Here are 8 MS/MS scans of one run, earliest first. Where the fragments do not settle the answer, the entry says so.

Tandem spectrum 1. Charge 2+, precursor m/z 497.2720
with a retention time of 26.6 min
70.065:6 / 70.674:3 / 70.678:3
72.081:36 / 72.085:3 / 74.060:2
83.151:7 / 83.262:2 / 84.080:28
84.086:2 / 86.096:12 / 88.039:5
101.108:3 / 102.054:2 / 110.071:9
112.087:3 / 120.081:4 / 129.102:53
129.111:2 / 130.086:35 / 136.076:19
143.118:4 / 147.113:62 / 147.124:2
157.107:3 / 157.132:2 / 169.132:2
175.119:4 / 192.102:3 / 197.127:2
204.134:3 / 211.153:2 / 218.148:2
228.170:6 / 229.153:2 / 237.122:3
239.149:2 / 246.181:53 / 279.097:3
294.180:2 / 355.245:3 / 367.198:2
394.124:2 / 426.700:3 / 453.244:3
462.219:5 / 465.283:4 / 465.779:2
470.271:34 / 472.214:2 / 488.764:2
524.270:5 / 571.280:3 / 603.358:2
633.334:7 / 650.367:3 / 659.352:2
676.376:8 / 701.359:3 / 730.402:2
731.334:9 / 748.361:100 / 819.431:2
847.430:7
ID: RVVDYN(+0.98)VK (very strong)
Theoretical neutral mass: 992.5291 Da
Mass error: +0.4 ppm
Assigned peaks: imm. V (72.081); imm. K-NH3 (84.080); imm. D (88.039); imm. K (101.108); imm. R-NH3 (112.087); y1-H2O (129.102); a1 (129.111); y1-NH3 (130.086); imm. Y (136.076); y1 (147.113); y2-H2O (228.170); y2-NH3 (229.153); b2-NH3 (239.149); y2 (246.181); DY internal (279.097); b3 (355.245); DYN(+0.98) internal (394.124); b4-NH3 (453.244); b4 (470.271); y4 (524.270); b5 (633.334); b6-NH3 (731.334); b6 (748.361); y7-H2O (819.431); b7 (847.430)

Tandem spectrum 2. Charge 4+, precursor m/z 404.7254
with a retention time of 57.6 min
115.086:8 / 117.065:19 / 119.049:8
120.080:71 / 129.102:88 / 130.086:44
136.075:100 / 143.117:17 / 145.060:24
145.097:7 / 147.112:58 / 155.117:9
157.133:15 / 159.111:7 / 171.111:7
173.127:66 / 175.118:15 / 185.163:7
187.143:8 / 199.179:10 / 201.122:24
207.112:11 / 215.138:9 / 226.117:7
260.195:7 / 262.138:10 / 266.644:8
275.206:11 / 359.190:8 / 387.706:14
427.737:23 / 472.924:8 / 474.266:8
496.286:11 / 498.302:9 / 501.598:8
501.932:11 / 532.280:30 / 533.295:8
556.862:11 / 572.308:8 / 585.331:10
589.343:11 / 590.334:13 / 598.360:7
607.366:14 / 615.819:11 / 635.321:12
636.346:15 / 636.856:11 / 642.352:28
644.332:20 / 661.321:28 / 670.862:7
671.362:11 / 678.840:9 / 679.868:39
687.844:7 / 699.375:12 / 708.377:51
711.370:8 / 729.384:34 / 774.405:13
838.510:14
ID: KAVLDAYPRIEPDK isolated at M+1 (moderate)
Assigned peaks: y1-H2O (129.102); y1-NH3 (130.086); imm. Y (136.075); y1 (147.112); y2 (262.138); y3 (359.190); y7²⁺ (427.737); PRIE internal (496.286); y12-H2O²⁺ (699.375); y12²⁺ (708.377)

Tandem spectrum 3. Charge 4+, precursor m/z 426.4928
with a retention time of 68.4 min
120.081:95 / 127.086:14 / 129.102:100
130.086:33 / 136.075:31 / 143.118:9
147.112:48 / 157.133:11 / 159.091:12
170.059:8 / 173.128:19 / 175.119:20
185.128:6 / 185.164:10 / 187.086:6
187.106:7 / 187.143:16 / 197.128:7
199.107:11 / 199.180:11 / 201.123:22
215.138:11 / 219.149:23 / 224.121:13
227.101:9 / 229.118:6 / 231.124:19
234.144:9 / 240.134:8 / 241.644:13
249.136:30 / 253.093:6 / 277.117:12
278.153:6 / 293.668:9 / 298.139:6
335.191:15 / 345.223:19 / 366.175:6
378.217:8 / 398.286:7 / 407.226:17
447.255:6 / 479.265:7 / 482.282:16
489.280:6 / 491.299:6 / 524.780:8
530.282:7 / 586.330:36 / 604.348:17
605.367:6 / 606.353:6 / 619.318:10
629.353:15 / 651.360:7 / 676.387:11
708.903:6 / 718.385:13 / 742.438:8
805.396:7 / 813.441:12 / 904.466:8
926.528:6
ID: KHPEATIIHN(+0.98)LITSK (strong)
Theoretical neutral mass: 1701.9414 Da
Mass error: +0.4 ppm
Assigned peaks: y1-H2O (129.102); y1-NH3 (130.086); y1 (147.112); y2 (234.144); b2-NH3 (249.136); y3 (335.191); y7²⁺ (407.226); y11²⁺ (606.353); y6 (676.387); y7 (813.441); y8 (926.528)

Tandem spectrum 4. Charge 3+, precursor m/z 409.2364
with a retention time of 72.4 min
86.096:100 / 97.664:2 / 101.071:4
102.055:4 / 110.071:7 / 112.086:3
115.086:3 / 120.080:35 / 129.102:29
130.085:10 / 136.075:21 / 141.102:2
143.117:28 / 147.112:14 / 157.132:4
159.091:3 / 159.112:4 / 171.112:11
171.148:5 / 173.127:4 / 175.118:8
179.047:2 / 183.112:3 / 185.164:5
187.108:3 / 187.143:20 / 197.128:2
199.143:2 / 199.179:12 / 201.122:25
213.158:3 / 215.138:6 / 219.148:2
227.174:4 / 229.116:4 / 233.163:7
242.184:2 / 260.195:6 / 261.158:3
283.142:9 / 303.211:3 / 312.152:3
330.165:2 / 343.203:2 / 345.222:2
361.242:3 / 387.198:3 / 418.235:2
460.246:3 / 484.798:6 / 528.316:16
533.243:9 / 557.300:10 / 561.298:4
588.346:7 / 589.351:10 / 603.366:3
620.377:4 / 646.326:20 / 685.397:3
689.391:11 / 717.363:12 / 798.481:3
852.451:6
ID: ILFYTGIN(+0.98)RK (strong)
Theoretical neutral mass: 1224.6867 Da
Mass error: +0.6 ppm
Assigned peaks: imm. L/I (86.096); imm. R-NH3 (112.086); imm. F (120.080); y1-H2O (129.102); y1-NH3 (130.085); imm. Y (136.075); y1 (147.112); a2 (199.179); b2 (227.174); y2 (303.211); y3 (418.235); y5 (588.346); y6 (689.391); y7 (852.451)

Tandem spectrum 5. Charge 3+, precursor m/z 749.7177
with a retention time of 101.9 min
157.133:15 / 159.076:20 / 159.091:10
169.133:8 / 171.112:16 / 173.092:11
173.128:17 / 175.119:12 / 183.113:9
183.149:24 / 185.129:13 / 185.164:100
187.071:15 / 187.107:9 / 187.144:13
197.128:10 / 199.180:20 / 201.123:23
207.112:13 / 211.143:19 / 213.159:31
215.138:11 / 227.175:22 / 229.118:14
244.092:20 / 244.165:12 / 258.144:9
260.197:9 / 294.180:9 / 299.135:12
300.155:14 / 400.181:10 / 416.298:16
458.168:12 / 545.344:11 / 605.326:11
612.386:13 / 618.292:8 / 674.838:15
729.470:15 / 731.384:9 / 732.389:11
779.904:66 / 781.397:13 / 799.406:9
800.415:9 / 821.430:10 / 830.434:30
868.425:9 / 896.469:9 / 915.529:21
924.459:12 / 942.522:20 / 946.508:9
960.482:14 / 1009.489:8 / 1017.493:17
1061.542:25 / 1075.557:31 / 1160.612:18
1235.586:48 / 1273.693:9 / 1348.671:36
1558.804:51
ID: VLDAGMTPILC(+57.02)C(+57.02)GEALEIRK isolated at M+1 (very strong)
Theoretical neutral mass: 2245.1269 Da
Assigned peaks: AL-CO internal (157.133); DA-CO internal (159.076); PI-CO internal (183.149); AL internal (185.129); a2 (185.164); DA internal (187.071); IL-CO internal (199.180); LD-CO internal (201.123); PI internal (211.143); b2 (213.159); IL internal (227.175); LD internal (229.118); DAG internal (244.092); LDA internal (300.155); y3 (416.298); y4 (545.344); y10²⁺ (618.292); y11²⁺ (674.838); y6 (729.470); y12²⁺ (731.384); y13²⁺ (779.904); y14-H2O²⁺ (821.430); y14²⁺ (830.434); y8 (915.529); y16²⁺ (924.459); y18²⁺ (1017.493); y9 (1075.557); y10 (1235.586); y11 (1348.671); y13 (1558.804)

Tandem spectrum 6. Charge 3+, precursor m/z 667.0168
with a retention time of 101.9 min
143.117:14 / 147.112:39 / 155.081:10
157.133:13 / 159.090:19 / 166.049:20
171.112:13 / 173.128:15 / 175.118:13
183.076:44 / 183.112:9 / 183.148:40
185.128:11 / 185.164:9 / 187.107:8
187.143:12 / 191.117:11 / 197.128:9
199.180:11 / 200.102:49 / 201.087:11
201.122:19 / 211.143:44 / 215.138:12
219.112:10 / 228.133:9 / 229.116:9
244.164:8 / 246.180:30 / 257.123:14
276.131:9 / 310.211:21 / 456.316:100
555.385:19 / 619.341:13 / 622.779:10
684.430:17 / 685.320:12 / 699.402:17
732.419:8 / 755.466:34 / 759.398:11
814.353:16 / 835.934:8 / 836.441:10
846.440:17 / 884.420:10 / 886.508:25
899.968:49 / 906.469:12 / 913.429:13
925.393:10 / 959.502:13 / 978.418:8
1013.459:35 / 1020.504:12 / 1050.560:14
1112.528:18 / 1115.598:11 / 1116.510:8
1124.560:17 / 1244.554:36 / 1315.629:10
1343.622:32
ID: AQGAGDRIDEVMAEVPLVK isolated at M+1 (very strong)
Theoretical neutral mass: 1997.0252 Da
Assigned peaks: y1 (147.112); b2-NH3 (183.076); PL-CO internal (183.148); VP internal (197.128); b2 (200.102); AE internal (201.087); ID-CO internal (201.122); PL internal (211.143); ID internal (229.116); y2 (246.180); b3 (257.123); VPL internal (310.211); y4 (456.316); y5 (555.385); y6 (684.430); y7 (755.466); y15²⁺ (835.934); y15²⁺ 13C (836.441); b9 (884.420); y8 (886.508); y17²⁺ (899.968); b10 (1013.459); b11 (1112.528)

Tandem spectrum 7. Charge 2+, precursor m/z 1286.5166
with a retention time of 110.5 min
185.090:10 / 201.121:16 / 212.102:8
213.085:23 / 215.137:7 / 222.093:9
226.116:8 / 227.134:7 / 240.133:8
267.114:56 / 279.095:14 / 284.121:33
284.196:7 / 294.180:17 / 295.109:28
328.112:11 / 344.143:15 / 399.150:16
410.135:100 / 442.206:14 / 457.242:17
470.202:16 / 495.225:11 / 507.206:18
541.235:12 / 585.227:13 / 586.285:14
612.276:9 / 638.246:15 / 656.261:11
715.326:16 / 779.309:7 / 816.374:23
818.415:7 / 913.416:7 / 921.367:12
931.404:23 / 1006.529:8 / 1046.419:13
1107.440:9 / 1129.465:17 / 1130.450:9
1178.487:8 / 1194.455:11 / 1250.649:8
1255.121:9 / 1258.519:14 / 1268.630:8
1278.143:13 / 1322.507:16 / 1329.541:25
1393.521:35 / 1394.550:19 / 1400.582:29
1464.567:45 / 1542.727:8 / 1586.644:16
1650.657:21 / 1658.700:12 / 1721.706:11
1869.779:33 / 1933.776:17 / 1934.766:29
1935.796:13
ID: MYDIDPDAWAAEMEDTEEYFK isolated at M+3 (strong)
Theoretical neutral mass: 2568.0349 Da
Assigned peaks: a2 (267.114); PDA internal (284.121); y2 (294.180); b2 (295.109); DPD internal (328.112); DID internal (344.143); DPDA internal (399.150); b3 (410.135); y3 (457.242); PDAW internal (470.202); YDID internal (507.206); PDAWA internal (541.235); y4 (586.285); PDAWAA internal (612.276); b5 (638.246); y5 (715.326); y6 (816.374); b8 (921.367); y7 (931.404); b9 (1107.440); b10 (1178.487)

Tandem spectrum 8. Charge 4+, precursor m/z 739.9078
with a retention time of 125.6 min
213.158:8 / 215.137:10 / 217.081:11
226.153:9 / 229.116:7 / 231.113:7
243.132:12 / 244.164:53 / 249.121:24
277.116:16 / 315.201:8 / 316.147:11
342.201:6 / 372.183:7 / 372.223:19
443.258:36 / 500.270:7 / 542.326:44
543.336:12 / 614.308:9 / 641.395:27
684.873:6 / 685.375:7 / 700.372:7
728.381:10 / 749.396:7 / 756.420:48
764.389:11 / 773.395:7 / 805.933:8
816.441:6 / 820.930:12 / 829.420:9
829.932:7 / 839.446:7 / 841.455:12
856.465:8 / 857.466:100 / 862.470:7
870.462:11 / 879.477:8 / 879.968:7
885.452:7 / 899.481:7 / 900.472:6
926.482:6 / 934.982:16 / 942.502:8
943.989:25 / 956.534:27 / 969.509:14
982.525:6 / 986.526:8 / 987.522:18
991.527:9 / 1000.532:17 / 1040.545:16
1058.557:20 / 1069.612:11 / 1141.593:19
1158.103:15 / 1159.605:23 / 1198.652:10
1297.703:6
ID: EFIEALRGAATKEELVELVTDVVAGAPK isolated at M+1 (very strong)
Theoretical neutral mass: 2954.5965 Da
Assigned peaks: LV internal (213.158); IE-CO internal (215.137); TD internal (217.081); y2-H2O (226.153); VE internal (229.116); IE internal (243.132); y2 (244.164); a2 (249.121); b2 (277.116); y3 (315.201); VTD internal (316.147); ELV internal (342.201); y4 (372.223); y5 (443.258); KEEL internal (500.270); y6 (542.326); y7 (641.395); y8 (756.420); b14-H2O²⁺ (764.389); b14²⁺ (773.395); b15-H2O²⁺ (820.930); b15²⁺ (829.932); b7-H2O (841.455); y9 (857.466); b16-H2O²⁺ (870.462); b16²⁺ (879.477); b17-H2O²⁺ (934.982); b17²⁺ (943.989); y10 (956.534); b9-H2O (969.509); b9 (987.522); b18-H2O²⁺ (991.527); b18²⁺ (1000.532); b10-H2O (1040.545); b10 (1058.557); y11 (1069.612); b11-H2O (1141.593); b21²⁺ (1158.103); b11 (1159.605); y12 (1198.652)

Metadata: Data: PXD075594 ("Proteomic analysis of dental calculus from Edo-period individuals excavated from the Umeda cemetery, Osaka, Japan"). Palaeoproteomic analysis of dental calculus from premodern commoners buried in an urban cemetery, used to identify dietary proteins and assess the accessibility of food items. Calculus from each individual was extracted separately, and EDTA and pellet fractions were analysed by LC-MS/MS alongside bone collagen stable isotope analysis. Sample conditions: organism: Homo sapiens; material: dental calculus (archaeological). Protein digestion was performed with trypsin. Recorded with HCD fragmentation (instrument: Q Exactive Plus).